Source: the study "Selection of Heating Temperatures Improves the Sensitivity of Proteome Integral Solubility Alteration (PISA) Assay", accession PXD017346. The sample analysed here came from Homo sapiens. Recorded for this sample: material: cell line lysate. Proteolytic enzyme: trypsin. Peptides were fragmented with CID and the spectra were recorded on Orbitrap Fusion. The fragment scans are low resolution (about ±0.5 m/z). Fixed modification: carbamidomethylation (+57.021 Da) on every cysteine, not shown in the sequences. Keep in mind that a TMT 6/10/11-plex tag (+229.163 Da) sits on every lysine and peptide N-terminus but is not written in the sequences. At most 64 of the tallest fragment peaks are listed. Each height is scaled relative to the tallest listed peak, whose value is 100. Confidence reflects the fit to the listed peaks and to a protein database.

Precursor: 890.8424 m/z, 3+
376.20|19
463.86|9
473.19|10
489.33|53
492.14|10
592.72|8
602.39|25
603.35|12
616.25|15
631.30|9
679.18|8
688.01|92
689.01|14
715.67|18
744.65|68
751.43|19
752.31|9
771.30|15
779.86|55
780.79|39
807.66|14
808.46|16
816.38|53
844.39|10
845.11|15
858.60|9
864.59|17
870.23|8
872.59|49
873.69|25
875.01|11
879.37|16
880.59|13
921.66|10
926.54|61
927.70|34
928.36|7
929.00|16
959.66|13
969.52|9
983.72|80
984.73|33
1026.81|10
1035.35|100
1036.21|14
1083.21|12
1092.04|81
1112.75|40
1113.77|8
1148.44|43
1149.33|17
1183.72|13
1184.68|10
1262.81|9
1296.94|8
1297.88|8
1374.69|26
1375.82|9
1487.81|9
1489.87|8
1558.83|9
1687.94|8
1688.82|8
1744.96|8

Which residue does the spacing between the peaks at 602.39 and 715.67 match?
The spacing comes out at 113.28. That corresponds to leucine or isoleucine (L/I), residue mass 113.08.

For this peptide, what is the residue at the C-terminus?
It is lysine (K).

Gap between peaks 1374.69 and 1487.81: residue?
Here the gap is 113.12, a match for leucine or isoleucine (L/I) with its residue mass of 113.08.

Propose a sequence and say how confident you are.
CLITDSDLNILAEGPNLIIK 99%

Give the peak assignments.
376.20 = y1; 463.86 = y6++; 489.33 = y2; 602.39 = y3; 603.35 = y3 isotope; 616.25 = b3; 631.30 = b9++; 688.01 = b10++; 715.67 = y4; 744.65 = b11++; 779.86 = b12++; 844.39 = b13++; 872.59 = b14++; 921.66 = b15++; 926.54 = y6; 927.70 = y6 isotope; 983.72 = y7; 984.73 = y7 isotope; 1035.35 = b17++; 1092.04 = b18++; 1112.75 = y8; 1113.77 = y8 isotope; 1148.44 = b19++; 1183.72 = y9; 1184.68 = y9 isotope; 1296.94 = y10; 1297.88 = y10 isotope; 1374.69 = b10; 1375.82 = b10 isotope; 1487.81 = b11; 1558.83 = b12; 1687.94 = b13; 1688.82 = b13 isotope; 1744.96 = b14

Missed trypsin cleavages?
Zero missed sites.

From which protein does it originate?
Oligoribonuclease, mitochondrial (REXO2, Q9Y3B8), residues 65 to 84.